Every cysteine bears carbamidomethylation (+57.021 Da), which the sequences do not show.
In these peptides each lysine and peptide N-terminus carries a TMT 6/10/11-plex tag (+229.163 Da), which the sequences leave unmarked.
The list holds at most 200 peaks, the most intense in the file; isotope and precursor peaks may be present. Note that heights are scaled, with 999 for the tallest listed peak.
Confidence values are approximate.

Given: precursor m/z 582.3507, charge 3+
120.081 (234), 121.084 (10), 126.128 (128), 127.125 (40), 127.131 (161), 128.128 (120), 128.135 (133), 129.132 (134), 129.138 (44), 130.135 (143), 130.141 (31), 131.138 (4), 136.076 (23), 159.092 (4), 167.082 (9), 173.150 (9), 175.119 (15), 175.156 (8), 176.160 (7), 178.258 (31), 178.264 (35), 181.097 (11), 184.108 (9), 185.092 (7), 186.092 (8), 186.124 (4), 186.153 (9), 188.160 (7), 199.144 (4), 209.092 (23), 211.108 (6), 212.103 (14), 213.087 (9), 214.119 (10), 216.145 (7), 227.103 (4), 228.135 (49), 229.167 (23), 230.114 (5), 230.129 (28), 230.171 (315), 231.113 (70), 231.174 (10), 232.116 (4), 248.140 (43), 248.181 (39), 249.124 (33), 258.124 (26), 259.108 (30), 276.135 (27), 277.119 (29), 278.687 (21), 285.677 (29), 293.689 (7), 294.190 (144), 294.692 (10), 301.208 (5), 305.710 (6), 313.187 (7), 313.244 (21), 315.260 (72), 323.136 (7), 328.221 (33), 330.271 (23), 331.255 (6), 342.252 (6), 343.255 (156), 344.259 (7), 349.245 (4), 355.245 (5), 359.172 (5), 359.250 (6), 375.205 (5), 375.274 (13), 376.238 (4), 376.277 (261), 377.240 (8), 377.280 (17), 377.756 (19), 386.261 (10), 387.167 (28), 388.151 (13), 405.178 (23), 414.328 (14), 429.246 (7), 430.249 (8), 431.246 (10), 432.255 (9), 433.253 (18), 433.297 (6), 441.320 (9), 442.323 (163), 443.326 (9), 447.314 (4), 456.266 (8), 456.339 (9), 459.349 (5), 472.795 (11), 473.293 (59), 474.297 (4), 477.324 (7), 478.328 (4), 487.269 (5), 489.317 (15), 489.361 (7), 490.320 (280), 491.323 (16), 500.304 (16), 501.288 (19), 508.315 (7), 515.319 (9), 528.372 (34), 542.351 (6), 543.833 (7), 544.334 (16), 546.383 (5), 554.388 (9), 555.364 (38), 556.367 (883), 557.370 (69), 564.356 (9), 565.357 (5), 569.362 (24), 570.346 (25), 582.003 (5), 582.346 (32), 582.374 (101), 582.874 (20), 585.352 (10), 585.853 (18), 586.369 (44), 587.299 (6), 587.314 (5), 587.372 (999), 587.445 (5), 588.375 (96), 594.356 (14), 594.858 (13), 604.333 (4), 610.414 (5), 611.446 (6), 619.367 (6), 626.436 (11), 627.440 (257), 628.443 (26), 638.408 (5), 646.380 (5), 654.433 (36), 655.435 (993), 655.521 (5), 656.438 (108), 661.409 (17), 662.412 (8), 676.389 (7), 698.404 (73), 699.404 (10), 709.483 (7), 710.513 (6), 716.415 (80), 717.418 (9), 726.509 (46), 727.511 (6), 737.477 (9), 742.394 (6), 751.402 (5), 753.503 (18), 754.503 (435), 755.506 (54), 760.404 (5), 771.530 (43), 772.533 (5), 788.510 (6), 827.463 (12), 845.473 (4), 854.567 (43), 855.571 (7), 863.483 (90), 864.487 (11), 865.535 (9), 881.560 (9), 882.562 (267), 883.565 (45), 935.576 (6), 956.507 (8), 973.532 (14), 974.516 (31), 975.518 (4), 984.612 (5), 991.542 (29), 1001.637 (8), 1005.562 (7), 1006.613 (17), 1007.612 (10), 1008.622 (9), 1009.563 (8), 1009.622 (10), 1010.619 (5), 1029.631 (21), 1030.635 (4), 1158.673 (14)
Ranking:
1) IVNVVQFEPNK (near certain)
Modified residues: only the fixed ones
Molecular formula: C75[13C]8H135N17[15N]2O21
Calculated monoisotopic mass: 1744.0289 Da
Error: +0.8 ppm
Matched intensity: 84%
Bonds covered: 10 of 10
Protein: Glycine--tRNA ligase (Gars1, A0A9J7JZ26)
Protein positions: 487-497
Precursor neutral mass: 1744.030 Da
Peaks accounted for:
mz,ion
120.08,imm F
121.08,imm F isotope
126.13,reporter
127.13,reporter
127.13,reporter
128.13,reporter
128.14,reporter
129.13,reporter
129.14,reporter
130.14,reporter
130.14,reporter
131.14,reporter
184.11,int(PN-CO)
186.12,int(VN-CO)
199.14,int(VV)
209.09,int(EP-H2O)
212.10,int(PN)
214.12,int(VN)
227.10,int(EP)
228.14,int(VQ)
230.17,cleaved tag
231.17,cleaved tag isotope
248.14,int(QF-CO)
249.12,int(FE-CO)
259.11,int(FE-H2O)
276.14,int(QF)
277.12,int(FE)
285.68,y3-NH3++
294.19,y3++
294.69,y3++ isotope
313.19,int(VNV)
315.26,a1
343.26,b1
344.26,b1 isotope
359.25,y1-NH3
375.21,int(VQF)
376.28,y1
377.28,y1 isotope
387.17,int(QFE-H2O)
405.18,int(QFE)
414.33,a2
442.32,b2
443.33,b2 isotope
473.29,y2-NH3
474.30,y2-NH3 isotope
487.27,y6-H2O++
490.32,y2
491.32,y2 isotope
528.37,a3
556.37,b3
557.37,b3 isotope
569.36,y3-H2O
570.35,y3-NH3
587.37,y3
588.38,y3 isotope
627.44,a4
628.44,a4 isotope
638.41,b4-NH3
655.44,b4
656.44,b4 isotope
698.40,y4-H2O
699.40,y4-H2O isotope
716.42,y4
717.42,y4 isotope
726.51,a5
727.51,a5 isotope
737.48,b5-NH3
754.50,b5
755.51,b5 isotope
845.47,y5-H2O
854.57,a6
855.57,a6 isotope
863.48,y5
864.49,y5 isotope
865.54,b6-NH3
882.56,b6
883.57,b6 isotope
973.53,y6-H2O
974.52,y6-NH3
975.52,y6-NH3 isotope
991.54,y6
1001.64,a7
1029.63,b7
1030.64,b7 isotope
1158.67,b8

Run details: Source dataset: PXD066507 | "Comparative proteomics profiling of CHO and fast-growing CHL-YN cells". Sample source (organism): Cricetulus griseus. The peptides result from digestion with trypsin. The instrument was Orbitrap Fusion Lumos, and the fragmentation method was HCD.